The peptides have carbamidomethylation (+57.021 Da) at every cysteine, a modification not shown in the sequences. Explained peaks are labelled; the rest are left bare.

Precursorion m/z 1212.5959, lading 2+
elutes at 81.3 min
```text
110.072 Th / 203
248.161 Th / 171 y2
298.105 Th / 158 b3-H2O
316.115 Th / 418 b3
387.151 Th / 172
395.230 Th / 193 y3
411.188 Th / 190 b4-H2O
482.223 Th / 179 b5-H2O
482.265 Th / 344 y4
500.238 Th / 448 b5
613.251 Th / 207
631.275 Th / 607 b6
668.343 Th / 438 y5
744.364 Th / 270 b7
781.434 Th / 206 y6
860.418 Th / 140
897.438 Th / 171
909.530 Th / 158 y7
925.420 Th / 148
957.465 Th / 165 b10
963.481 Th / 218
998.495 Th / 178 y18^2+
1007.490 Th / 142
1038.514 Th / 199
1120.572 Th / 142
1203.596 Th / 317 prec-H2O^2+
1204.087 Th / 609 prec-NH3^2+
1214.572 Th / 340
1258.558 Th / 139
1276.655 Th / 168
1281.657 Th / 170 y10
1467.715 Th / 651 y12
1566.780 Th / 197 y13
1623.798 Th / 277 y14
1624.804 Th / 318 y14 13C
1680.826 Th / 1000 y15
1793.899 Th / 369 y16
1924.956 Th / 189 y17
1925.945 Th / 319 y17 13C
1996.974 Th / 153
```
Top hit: EGEIAMLGGVGEENEKLWSFTK (near certain, 99%)
Monoisotopic mass: 2423.1679 Da
Explained intensity: 77%
Bonds covered: 15 of 21
From protein: Cytokine receptor-like factor 3 (CRLF3, Q8IUI8)
Species: Homo sapiens
Observed mass: 2423.177 Da
Stretches of unproven order: E1-E3, G11-E12, E13-E15, T21-K22

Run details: Source species: Homo sapiens. Conditions of this sample: extract: whole proteome; method: triplex SILAC (light/medium/heavy), basic reversed-phase fractionation, Q Exactive; silac mix: light DMSO, medium lenalidomide 1 uM, heavy lenalidomide 10 uM; fraction: 10. Digestion enzyme: trypsin. Fragmentation type: HCD.